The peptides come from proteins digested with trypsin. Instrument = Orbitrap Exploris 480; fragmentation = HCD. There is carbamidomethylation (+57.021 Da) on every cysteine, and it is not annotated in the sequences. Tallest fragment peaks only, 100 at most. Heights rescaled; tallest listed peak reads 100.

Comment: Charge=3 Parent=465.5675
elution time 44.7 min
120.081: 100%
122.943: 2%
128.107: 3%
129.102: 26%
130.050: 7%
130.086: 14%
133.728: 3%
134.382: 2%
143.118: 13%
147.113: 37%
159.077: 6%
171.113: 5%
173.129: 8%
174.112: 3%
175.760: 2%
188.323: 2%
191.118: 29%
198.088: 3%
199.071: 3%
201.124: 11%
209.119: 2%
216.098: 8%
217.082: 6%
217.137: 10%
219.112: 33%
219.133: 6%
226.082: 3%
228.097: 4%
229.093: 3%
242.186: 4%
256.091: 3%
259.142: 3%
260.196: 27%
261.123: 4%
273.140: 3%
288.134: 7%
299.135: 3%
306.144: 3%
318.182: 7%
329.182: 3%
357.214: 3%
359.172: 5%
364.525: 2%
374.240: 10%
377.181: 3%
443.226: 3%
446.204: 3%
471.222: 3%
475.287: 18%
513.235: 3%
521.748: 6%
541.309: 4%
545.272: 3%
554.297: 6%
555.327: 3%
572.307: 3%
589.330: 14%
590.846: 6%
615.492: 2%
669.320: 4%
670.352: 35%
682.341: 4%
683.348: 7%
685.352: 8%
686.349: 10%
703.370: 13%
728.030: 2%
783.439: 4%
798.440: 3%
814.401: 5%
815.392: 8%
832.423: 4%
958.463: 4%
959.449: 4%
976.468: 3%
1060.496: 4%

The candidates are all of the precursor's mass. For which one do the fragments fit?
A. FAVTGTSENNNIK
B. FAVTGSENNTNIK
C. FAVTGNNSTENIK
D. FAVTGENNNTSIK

Choice B, FAVTGSENNTNIK. Counting the matched b and y ions gives 6 for A, 10 for B, 6 for C and 5 for D.

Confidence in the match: 99%
Ion assignments:
mz,ion
120.081,imm F
129.102,y1-H2O
130.086,y1-NH3
143.118,int(AV-CO)
147.113,y1
159.077,int(TG)
171.113,int(AV)
173.129,int(VT-CO)
191.118,a2
198.088,int(NT-H2O)
199.071,int(SE-H2O)
201.124,int(VT)
216.098,int(NT)
217.082,int(SE)
219.112,b2
229.093,int(NN)
242.186,y2-H2O
260.196,y2
318.182,b3
329.182,int(TNI)
357.214,y3-NH3
374.240,y3
443.226,int(NTNI)
475.287,y4
545.272,b6-H2O
572.307,y5-NH3
589.330,y5
686.349,y6-NH3
703.370,y6
814.401,y7-H2O
815.392,y7-NH3
832.423,y7
958.463,y9-H2O
959.449,y9-NH3
976.468,y9
1060.496,y10-NH3